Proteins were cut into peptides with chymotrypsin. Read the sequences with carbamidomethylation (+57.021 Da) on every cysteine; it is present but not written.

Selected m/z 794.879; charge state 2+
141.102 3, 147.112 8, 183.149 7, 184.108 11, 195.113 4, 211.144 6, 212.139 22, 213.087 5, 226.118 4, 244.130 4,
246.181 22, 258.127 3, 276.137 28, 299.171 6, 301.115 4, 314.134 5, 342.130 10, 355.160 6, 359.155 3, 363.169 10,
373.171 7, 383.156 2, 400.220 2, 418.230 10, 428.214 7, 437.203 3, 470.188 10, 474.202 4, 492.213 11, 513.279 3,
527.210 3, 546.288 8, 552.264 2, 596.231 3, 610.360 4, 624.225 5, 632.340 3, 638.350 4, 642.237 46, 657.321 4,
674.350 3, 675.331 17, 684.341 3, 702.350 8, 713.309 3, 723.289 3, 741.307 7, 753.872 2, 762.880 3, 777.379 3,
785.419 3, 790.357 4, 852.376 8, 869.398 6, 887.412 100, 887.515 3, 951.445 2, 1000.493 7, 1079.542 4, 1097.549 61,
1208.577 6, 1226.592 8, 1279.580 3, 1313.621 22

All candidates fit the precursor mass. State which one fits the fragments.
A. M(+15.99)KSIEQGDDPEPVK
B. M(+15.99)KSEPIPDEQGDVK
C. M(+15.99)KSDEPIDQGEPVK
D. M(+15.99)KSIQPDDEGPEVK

M(+15.99)KSEPIPDEQGDVK, candidate B.

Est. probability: 99%
Labelled peaks: y1 = 147.112 | y2 = 246.181 | y4 = 418.230 | y5 = 546.288 | y6 = 675.331 | y7 = 790.357 | y8 = 887.412 | y9 = 1000.493 | y10 = 1097.549 | y11 = 1226.592 | y12 = 1313.621 | y12++ = 657.321 | b2 = 276.137 | b3 = 363.169 | b4 = 492.213 | b6 = 702.350 | y4-H2O = 400.220 | y8-H2O = 869.398 | y10-H2O = 1079.542 | y11-H2O = 1208.577 | b2-CH4SO = 212.139 | b2-H2O = 258.127 | b3-CH4SO = 299.171 | b4-CH4SO = 428.214 | b4-H2O = 474.202 | b6-CH4SO = 638.350 | b6-H2O = 684.341 | b12-CH4SO = 1279.580 | b13-NH3++ = 713.309 | a6 = 674.350 | precursor-CH4SO++ = 762.880 | internal PI-CO = 183.149 | internal PI = 211.144 | internal PD = 213.087 | internal QGD = 301.115 | internal SEP = 314.134 | internal PDE = 342.130 | internal PDEQ = 470.188 | internal PDEQG = 527.210 | internal PIPDE = 552.264 | internal PDEQGD = 642.237